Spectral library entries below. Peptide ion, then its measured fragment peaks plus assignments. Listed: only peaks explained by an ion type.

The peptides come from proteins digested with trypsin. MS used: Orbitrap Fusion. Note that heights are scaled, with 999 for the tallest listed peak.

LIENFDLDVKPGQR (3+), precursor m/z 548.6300
175.119 98 y1
199.180 831 a2
215.138 38 internal IE-28
226.082 52 internal EN-18
227.175 185 b2
234.123 28 internal NF-28
243.134 39 internal IE
244.093 71 internal EN
262.118 34 internal NF
263.103 37 internal FD
342.712 50 y6^2
344.145 33 internal DLD
357.174 24 internal IEN
360.198 30 y3
377.147 28 internal NFD
400.223 29 y7^2
440.224 32 y4-17
456.766 161 y8^2
457.252 747 y4
491.215 46 internal FDLD
506.189 38 internal ENFD
514.281 118 y9^2
585.346 235 y5
587.814 217 y10^2
636.326 45 y11-17^2
644.834 330 y11^2
684.414 273 y6
700.349 339 y12-18^2
709.355 999 y12^2
765.896 236 y13^2
781.432 26 y7-18
799.440 278 y7
912.522 147 y8
1027.546 145 y9
1174.610 70 y10
Chance of being right: 99%